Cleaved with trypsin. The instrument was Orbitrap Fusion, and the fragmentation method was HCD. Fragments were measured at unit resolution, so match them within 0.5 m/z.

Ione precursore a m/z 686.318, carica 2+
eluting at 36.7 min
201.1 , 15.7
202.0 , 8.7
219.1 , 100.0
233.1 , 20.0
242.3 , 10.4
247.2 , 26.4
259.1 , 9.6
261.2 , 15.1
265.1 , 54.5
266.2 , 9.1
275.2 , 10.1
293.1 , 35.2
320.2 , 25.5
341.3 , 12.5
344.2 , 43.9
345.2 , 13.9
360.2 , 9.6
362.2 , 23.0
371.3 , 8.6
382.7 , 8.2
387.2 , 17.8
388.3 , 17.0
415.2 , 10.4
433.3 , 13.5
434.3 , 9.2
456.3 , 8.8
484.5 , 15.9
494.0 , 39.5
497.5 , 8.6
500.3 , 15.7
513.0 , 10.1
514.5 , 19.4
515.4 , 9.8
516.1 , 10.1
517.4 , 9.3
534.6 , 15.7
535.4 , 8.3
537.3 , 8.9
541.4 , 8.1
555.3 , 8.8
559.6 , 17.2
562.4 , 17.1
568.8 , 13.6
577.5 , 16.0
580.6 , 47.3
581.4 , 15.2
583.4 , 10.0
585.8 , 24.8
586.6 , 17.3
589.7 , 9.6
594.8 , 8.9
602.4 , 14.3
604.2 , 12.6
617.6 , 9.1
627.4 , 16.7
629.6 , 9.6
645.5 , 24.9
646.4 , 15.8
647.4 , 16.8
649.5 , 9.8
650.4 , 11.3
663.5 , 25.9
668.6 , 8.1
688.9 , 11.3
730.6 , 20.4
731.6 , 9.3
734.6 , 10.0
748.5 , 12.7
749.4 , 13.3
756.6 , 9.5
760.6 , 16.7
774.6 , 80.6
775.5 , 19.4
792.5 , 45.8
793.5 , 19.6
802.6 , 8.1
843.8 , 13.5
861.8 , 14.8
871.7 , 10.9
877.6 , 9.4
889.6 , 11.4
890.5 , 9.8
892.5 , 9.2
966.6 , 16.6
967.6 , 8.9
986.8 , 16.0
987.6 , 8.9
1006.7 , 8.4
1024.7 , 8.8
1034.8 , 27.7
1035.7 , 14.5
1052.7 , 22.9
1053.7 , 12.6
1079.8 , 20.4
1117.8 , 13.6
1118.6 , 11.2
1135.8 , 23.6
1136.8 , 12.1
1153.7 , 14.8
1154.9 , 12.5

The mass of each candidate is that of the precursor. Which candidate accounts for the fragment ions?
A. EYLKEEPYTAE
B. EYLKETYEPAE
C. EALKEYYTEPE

Option: A; peptide: EYLKEEPYTAE.

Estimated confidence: 99%
Fragment annotation:
- y2, 219.1
- b6-H2O, 774.6
- a2, 265.1
- y5, 580.6
- b6, 792.5
- b2, 293.1
- b5, 663.5
- y3, 320.2
- b5-H2O, 645.5
- b8, 1052.7
- y9, 1079.8
- b6 M+1, 793.5
- y8, 966.6
- b4, 534.6
- y5 M+1, 581.4
- b9, 1153.7
- b8 M+1, 1053.7
- b9 M+1, 1154.9
- b7, 889.6
- b7-H2O, 871.7
- b2-H2O, 275.2
- y8 M+1, 967.6